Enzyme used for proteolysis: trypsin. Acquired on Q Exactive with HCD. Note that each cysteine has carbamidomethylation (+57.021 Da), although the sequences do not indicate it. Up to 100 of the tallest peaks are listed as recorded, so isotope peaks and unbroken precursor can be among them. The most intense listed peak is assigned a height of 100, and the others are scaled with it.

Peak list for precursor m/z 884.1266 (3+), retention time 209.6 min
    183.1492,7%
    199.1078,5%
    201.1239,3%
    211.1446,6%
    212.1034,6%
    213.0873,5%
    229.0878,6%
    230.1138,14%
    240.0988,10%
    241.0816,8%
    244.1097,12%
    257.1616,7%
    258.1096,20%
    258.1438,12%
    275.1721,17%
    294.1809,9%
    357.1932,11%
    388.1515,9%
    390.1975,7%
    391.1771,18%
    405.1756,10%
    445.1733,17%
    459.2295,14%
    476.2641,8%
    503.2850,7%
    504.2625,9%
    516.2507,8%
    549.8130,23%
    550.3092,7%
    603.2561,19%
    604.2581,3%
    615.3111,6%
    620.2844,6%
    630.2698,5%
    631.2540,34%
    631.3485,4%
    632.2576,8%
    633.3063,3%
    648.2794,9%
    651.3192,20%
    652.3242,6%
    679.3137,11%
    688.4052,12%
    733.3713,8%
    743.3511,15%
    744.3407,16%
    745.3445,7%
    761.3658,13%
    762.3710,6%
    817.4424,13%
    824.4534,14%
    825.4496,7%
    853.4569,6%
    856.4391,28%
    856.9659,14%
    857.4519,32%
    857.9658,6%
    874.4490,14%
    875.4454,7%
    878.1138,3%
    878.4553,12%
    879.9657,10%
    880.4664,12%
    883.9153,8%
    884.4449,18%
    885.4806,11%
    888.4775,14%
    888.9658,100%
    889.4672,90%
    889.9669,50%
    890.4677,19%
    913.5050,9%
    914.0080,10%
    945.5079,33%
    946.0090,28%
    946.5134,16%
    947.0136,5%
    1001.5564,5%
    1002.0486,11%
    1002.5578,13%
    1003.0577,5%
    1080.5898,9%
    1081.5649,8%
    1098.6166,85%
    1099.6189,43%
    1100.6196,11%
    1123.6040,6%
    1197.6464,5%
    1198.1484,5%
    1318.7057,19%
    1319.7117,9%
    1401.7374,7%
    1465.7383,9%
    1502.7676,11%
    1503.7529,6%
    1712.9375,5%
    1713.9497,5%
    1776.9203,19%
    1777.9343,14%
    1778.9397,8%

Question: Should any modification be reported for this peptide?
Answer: Yes, the peptide carries oxidation on M11.

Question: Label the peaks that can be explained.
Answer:
| m/z | ion |
|---|---|
| 275.1721 | y2 +QK |
| 390.1975 | y3 +D |
| 503.2850 | y4 +L |
| 688.4052 | y6 +GK |
| 817.4424 | y7 +E |
| 888.4775 | y8 +A |
| 1001.5564 | y9 +L |
| 1098.6166 | y10 +P |
| 549.8130 | y10++ |
| 631.3485 | y11++ +Y |
| 1318.7057 | y12 +G |
| 1465.7383 | y13 +M[Oxidation] |
| 733.3713 | y13++ |
| 1776.9203 | y16 +PTL |
| 888.9658 | y16++ |
| 945.5079 | y17++ +I |
| 1002.0486 | y18++ +I |
| 1123.6040 | y20++ +GW |
| 258.1096 | b2 +QE |
| 405.1756 | b3 +F |
| 648.2794 | b5 +GW |
| 761.3658 | b6 +I |
| 874.4490 | b7 +I |
| 257.1616 | y2-H2O |
| 258.1438 | y2-NH3 |
| 1401.7374 | y13-CH4SO |
| 856.9659 | y16-CH4SO++ |
| 879.9657 | y16-H2O++ |
| 913.5050 | y17-CH4SO++ |
| 240.0988 | b2-H2O |
| 241.0816 | b2-NH3 |
| 388.1515 | b3-NH3 |
| 445.1733 | b4-NH3 |
| 630.2698 | b5-H2O |
| 631.2540 | b5-NH3 |
| 743.3511 | b6-H2O |
| 744.3407 | b6-NH3 |
| 856.4391 | b7-H2O |
| 230.1138 | a2 |
| 620.2844 | a5 |
| 878.1138 | prec-H2O+++ |
| 878.4553 | prec-NH3+++ |
| 183.1492 | internal IP-CO |
| 199.1078 | internal PT |
| 211.1446 | internal IP |
| 244.1097 | internal GW |
| 357.1932 | internal GWI |
| 391.1771 | internal FGW |
| 459.2295 | internal PTLM[Oxidation] |
| 504.2625 | internal FGWI |
| 516.2507 | internal PTLM[Oxidation]G |
| 679.3137 | internal PTLM[Oxidation]GY |
| 632.2576 | b5-NH3 M+1 |
| 745.3445 | b6-NH3 M+1 |
| 762.3710 | b6 M+1 |
| 875.4454 | b7 M+1 |
| 880.4664 | y16-H2O++ M+1 |
| 889.4672 | y16++ M+1 |
| 889.9669 | y16++ M+2 |
| 890.4677 | y16++ M+3 |
| 914.0080 | y17-CH4SO++ M+1 |
| 946.0090 | y17++ M+1 |
| 946.5134 | y17++ M+2 |
| 947.0136 | y17++ M+3 |
| 1002.5578 | y18++ M+1 |
| 1003.0577 | y18++ M+2 |
| 1099.6189 | y10 M+1 |
| 1100.6196 | y10 M+2 |
| 1319.7117 | y12 M+1 |
| 1777.9343 | y16 M+1 |
| 1778.9397 | y16 M+2 |

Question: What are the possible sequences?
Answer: QEFGWIIPTLM[Oxidation]GYPLAEGKLDQK (firm)

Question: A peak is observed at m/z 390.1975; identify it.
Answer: The signal at m/z 390.1975 is annotated y3: the last 3 residues (DQK), charge 1+.